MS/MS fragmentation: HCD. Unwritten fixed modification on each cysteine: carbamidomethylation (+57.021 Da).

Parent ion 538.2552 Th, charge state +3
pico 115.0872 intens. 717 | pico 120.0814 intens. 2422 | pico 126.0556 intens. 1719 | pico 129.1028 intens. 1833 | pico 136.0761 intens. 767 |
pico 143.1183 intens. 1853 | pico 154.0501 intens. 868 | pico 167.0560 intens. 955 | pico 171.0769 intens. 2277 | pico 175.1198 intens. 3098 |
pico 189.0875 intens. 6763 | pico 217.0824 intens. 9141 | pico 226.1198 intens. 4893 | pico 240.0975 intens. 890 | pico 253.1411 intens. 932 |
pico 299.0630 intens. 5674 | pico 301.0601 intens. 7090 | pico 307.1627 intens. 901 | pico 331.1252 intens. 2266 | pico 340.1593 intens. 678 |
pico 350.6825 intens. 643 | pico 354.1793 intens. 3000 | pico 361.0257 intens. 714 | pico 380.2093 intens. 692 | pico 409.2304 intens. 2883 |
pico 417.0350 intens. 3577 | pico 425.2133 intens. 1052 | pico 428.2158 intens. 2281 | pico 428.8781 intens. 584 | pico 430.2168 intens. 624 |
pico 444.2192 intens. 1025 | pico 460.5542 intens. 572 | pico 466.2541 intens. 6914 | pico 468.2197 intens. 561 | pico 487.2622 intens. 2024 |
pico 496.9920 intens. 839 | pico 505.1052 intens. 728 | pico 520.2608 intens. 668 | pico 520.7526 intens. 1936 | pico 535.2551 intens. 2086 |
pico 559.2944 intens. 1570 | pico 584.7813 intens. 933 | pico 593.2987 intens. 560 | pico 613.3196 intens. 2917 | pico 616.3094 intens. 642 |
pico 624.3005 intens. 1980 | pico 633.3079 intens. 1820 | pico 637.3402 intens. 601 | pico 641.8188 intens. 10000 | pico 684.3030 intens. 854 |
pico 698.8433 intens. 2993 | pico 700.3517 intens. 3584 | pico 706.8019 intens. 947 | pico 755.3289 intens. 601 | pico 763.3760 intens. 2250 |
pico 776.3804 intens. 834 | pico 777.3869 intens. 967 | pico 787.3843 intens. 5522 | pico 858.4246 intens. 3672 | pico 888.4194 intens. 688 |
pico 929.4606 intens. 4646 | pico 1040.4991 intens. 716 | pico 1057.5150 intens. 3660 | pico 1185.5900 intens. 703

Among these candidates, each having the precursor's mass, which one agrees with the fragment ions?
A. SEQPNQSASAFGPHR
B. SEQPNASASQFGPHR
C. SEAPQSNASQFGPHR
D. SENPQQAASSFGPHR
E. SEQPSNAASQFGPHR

Choice D, SENPQQAASSFGPHR.

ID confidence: 0.99
Explained peaks:
641.8188 → y12++
217.0824 → b2
466.2541 → y4
189.0875 → a2
787.3843 → y7
226.1198 → int. PQ
929.4606 → y9
858.4246 → y8
1057.5150 → y10
700.3517 → y6
175.1198 → y1
354.1793 → int. PQQ
698.8433 → y13++
613.3196 → y5
409.2304 → y3
120.0814 → Imm-F
428.2158 → y12+++
331.1252 → b3
520.7526 → y10-NH3++
633.3079 → y12-NH3++
425.2133 → int. PQQA
584.7813 → y11-NH3++
307.1627 → y5++
684.3030 → b6
1040.4991 → y10-NH3
1185.5900 → y11
340.1593 → int. NPQ
520.2608 → y10-H2O++
350.6825 → y6++
755.3289 → b7
468.2197 → int. NPQQ
593.2987 → y11++